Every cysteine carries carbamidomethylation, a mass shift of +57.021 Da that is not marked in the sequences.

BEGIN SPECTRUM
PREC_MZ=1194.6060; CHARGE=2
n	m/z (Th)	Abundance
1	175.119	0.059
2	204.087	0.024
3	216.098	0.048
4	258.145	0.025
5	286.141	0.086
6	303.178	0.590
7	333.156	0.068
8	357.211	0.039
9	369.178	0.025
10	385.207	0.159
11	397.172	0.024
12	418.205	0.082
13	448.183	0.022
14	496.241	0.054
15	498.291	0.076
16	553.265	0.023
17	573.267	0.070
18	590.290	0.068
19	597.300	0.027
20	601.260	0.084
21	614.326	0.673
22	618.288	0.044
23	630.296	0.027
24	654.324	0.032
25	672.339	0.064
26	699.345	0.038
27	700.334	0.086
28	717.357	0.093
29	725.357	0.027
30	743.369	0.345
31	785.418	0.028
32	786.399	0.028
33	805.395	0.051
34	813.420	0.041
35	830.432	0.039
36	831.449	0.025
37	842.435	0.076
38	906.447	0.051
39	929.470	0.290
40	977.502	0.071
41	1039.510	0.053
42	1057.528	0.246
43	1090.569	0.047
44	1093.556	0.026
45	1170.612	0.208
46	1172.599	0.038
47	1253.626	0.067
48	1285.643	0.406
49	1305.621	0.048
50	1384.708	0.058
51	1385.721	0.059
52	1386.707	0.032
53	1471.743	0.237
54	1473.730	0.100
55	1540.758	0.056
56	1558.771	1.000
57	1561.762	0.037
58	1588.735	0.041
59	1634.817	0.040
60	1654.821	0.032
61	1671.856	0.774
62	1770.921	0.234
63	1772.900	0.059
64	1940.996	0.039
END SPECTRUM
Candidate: FGQN(+0.98)GLVISSVDIQSVEPVDQR
Confidence: 99%
Elemental formula: C103H166N28O37; Explained intensity: 83%; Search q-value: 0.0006; Organism: Danio rerio
Peak identities:
m/z 175.119: y1
m/z 303.178: y2
m/z 418.205: y3
m/z 614.326: y5
m/z 743.369: y6
m/z 842.435: y7
m/z 929.470: y8
m/z 1057.528: y9
m/z 1170.612: y10
m/z 1285.643: y11
m/z 1384.708: y12
m/z 1471.743: y13
m/z 1558.771: y14
m/z 1671.856: y15
m/z 1770.921: y16
m/z 333.156: b3
m/z 448.183: b4
m/z 618.288: b6
m/z 717.357: b7
m/z 597.300: y5-NH3
m/z 725.357: y6-H2O
m/z 1039.510: y9-H2O
m/z 1540.758: y14-H2O
m/z 1654.821: y15-NH3
m/z 601.260: b6-NH3
m/z 699.345: b7-H2O
m/z 700.334: b7-NH3
m/z 813.420: b8-NH3
m/z 590.290: a6
m/z 216.098: int QS
m/z 286.141: int N(+0.98)GL
m/z 385.207: int N(+0.98)GLV
m/z 1385.721: y12 13C

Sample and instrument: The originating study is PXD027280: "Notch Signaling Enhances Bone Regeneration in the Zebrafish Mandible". Sample species: Danio rerio. Recorded for this sample: material: regenerating mandible tissue. The digesting enzyme was trypsin. Spectra were acquired on Q Exactive HF. The software merged each recognised isotope cluster into one peak at charge 1.